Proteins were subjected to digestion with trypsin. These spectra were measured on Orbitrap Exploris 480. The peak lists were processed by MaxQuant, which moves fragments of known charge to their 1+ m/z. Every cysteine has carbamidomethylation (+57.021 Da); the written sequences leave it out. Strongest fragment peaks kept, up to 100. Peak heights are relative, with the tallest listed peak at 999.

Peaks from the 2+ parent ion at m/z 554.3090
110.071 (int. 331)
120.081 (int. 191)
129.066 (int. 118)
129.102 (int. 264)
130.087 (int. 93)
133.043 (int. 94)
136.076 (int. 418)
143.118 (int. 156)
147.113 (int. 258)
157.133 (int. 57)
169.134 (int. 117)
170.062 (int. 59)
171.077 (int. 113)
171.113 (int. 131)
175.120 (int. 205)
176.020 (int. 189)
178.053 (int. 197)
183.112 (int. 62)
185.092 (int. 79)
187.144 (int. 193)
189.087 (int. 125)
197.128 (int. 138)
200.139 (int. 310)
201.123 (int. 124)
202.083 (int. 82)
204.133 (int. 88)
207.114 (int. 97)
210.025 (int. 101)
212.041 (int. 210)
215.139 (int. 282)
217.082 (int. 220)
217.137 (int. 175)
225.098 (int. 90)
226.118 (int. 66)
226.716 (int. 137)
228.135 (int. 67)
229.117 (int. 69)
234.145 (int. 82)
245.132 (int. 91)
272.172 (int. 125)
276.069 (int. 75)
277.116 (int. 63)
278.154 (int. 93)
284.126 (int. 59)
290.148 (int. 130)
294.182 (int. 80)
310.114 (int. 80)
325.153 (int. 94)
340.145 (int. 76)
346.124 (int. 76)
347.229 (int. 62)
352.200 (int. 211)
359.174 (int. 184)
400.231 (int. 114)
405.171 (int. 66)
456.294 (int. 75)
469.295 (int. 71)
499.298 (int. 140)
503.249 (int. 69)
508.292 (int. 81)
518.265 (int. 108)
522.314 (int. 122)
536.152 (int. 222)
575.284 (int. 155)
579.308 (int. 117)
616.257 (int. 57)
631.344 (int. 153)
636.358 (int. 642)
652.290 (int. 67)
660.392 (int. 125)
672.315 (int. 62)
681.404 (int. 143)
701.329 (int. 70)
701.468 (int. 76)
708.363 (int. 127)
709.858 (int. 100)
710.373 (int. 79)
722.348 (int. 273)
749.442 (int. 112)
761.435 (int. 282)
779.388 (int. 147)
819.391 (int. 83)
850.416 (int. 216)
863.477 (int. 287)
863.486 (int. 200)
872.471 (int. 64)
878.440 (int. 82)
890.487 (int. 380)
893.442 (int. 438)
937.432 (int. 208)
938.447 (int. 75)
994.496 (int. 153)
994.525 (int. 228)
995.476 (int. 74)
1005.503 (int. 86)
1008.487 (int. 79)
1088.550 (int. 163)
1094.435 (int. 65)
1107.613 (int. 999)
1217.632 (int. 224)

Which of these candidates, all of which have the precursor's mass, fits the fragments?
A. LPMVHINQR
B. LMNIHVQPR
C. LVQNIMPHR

(B)
Matched b and y ions per candidate: 2 for A, 10 for B and 2 for C.

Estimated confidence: high, 99%
Labelled peaks: 175.120 is y(1); 272.172 is y(2); 400.231 is y(3); 499.298 is y(4); 636.358 is y(5); 749.442 is y(6); 863.486 is y(7); 994.525 is y(8); 245.132 is b(2); 359.174 is b(3); 217.137 is a(2); 1107.613 is precursor; 110.071 is immonium H